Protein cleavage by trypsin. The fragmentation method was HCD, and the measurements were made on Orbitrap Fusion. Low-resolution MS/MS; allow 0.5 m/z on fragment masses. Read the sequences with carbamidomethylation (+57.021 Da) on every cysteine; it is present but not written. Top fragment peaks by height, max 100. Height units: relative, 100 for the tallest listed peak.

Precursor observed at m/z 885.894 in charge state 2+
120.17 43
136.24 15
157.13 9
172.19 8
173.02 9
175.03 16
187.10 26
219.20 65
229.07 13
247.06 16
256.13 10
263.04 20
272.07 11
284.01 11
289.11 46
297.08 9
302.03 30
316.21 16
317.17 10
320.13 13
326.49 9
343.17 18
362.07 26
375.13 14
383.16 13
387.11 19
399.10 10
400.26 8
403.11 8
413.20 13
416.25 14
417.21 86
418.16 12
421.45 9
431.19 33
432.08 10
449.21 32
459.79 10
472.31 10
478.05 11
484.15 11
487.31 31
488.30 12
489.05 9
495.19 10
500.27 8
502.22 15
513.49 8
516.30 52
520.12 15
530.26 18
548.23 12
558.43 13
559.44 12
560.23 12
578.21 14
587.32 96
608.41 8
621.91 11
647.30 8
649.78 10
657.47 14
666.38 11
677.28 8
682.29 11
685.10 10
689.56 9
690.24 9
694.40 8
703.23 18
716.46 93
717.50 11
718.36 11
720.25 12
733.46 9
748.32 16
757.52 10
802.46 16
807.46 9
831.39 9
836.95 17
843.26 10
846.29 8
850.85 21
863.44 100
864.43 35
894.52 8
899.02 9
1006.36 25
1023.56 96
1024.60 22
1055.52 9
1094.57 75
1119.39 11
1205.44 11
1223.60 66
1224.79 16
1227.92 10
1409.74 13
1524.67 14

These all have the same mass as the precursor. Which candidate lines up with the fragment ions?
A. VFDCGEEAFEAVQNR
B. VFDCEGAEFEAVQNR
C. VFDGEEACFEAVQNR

C fits best.

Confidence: 0.99
Interpreted peaks:
120.17,Imm-F
157.13,y1-18
175.03,y1
219.20,a2
229.07,b2-18
247.06,b2
272.07,y2-17
289.11,y2
362.07,b3
417.21,y3
418.16,y3+i
516.30,y4
530.26,b5-18
548.23,b5
587.32,y5
677.28,b6
716.46,y6
717.50,y6+i
748.32,b7
863.44,y7
864.43,y7+i
1023.56,y8
1024.60,y8+i
1055.52,b9
1094.57,y9
1223.60,y10
1224.79,y10+i
1409.74,y12
1524.67,y13